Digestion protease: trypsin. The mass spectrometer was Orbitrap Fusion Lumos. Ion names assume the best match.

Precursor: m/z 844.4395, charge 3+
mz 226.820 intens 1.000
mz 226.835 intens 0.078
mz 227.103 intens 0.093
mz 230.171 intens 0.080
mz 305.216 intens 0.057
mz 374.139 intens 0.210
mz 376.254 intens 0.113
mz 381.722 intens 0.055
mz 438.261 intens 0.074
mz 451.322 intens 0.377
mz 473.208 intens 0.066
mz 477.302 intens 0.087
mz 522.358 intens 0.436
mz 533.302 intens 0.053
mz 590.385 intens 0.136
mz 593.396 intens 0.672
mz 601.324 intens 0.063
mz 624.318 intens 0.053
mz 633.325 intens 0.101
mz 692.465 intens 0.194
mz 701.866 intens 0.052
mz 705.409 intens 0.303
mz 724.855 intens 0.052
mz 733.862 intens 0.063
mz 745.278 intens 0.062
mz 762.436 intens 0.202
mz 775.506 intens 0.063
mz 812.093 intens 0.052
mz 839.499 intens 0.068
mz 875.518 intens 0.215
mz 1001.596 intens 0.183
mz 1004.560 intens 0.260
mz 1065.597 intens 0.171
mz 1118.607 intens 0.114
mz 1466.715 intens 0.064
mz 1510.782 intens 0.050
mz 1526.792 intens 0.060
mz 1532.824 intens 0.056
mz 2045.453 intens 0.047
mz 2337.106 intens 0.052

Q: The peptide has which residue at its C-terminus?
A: Lysine, K.

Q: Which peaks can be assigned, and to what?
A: 593.396 (y3+), 522.358 (y2+), 451.322 (y1+), 705.409 (b4+), 1004.560 (b7+), 875.518 (b6+), 374.139 (PEM(ox) internal), 762.436 (b5+), 692.465 (y4+), 1001.596 (y7-CH4SO+), 1065.597 (y7+), 590.385 (b3+), 1118.607 (b8+), 376.254 (b1+), 227.103 (PE internal), 477.302 (b2+), 839.499 (y5+), 473.208 (PEM(ox)V internal), 1466.715 (b11+), 775.506 (y5-CH4SO+), 305.216 (tag ion), 533.302 (y7++)

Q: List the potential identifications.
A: (tmtpro)-ATIDGLENM(ox)NSPEM(ox)VAAK(tmtpro)
Confidence: very high
Other candidates: none found

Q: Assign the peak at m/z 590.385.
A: m/z 590.385 = b3+; the first 3 residues (ATI), charge 1+.

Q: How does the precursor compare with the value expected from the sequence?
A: Taking 844.4374 as the calculated m/z, the error equals +2.5 ppm.

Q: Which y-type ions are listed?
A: y1, y2, y3, y4, y5 and y7.